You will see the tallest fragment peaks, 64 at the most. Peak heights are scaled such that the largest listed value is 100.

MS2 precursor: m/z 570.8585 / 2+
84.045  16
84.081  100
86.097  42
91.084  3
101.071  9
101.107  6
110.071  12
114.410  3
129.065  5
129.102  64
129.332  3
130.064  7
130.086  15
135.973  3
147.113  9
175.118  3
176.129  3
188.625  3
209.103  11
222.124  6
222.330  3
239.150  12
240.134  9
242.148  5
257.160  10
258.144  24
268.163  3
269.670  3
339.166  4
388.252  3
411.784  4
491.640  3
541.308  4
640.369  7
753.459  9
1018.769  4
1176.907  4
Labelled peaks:
  147.11 y1+
  388.25 y3+
  541.31 b5+
  640.37 b6+
  753.46 b7+
  129.10 y1-H2O+
  130.09 y1-NH3+
  257.16 y2-H2O+
  258.14 y2-NH3+
  268.16 b3-NH3+
  101.11 a1+
  84.05 imm Q-NH3
  84.08 imm K-NH3
  86.10 imm L/I
  101.07 imm Q
Suggested sequence: KGVQQVIIQK
P(correct): 0.90
Elemental formula: C51H93N15O14
Calculated monoisotopic mass: 1139.7026 Da
Precursor mass error: -0.2 ppm
Intensity explained: 74%
Backbone bonds with an ion: 4 of 9
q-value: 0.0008
Protein: Ribonuclease HII (rnhB, A0A0B6AYR0)
Observed mass: 1139.702 Da

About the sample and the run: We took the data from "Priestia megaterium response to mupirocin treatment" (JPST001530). The sample analysed here came from Priestia megaterium NBRC 15308 = ATCC 14581. Recorded for this sample: strain: NBRC 15308 (ATCC 14581). Digestion was done with trypsin. Instrument: Q Exactive.